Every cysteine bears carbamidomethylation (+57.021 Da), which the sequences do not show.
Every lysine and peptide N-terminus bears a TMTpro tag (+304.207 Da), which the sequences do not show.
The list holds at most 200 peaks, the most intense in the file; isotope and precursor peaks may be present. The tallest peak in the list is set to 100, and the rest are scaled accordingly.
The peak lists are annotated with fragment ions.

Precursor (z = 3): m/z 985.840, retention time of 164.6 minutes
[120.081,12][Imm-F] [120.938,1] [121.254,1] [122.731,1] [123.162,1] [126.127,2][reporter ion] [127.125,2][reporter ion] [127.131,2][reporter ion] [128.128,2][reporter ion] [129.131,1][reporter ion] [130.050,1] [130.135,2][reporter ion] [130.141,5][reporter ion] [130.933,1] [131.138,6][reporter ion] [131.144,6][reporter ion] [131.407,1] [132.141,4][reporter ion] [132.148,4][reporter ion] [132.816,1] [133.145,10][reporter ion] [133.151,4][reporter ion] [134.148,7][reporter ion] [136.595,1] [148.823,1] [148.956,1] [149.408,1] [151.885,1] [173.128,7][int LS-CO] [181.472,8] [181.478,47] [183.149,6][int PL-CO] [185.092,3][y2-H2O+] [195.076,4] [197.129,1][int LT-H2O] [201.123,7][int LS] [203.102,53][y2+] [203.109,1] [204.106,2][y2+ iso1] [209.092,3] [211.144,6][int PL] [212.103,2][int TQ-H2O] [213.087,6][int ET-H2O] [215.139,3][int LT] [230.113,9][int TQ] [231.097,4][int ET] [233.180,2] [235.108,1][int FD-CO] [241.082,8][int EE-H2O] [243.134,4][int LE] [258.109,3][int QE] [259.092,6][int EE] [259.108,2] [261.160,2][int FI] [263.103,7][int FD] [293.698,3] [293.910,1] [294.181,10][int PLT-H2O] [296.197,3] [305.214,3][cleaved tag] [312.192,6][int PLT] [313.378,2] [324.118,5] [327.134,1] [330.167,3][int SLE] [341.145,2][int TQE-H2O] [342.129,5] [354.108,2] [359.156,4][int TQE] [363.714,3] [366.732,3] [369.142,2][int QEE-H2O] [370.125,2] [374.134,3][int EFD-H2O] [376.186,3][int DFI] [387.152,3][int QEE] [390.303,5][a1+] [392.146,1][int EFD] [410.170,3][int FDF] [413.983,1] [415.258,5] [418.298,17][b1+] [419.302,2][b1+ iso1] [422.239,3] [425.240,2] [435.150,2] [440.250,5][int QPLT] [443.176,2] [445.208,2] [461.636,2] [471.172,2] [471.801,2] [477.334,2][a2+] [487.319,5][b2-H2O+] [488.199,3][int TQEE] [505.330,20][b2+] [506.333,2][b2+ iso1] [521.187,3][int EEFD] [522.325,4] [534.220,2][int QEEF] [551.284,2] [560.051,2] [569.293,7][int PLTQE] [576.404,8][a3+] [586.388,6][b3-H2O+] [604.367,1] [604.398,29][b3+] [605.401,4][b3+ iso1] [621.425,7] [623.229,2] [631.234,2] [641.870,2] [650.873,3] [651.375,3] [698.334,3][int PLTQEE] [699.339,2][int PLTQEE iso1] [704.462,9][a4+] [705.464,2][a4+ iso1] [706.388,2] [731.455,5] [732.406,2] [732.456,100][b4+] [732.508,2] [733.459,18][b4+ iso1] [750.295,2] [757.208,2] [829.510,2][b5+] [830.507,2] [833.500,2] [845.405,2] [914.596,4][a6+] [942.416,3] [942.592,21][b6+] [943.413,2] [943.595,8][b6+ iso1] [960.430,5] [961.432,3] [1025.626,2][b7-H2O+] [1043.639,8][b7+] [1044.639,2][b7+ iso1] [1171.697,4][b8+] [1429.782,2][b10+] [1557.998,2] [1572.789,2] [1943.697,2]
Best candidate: LSVQPLTQEEFDFILSLEETEPS
Confidence in the match: 0.90
Modifications: only the fixed ones; Chemical formula: C127[13C]7H208N26[15N]2O46; Calculated mass: 2954.4973 Da; Intensity explained: 74%; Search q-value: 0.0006; Neutral mass: 2954.498 Da

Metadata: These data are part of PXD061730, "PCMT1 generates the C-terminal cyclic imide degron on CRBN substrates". The study covers Homo sapiens and Mus musculus. Recorded for this sample: run type: fraction series; material: hippocampus; tmt channels: wild type and Crbn knockout mice (4 each); fraction: 4. Cleavage enzyme: trypsin. The instrument in this experiment was Orbitrap Eclipse; ions were fragmented by HCD.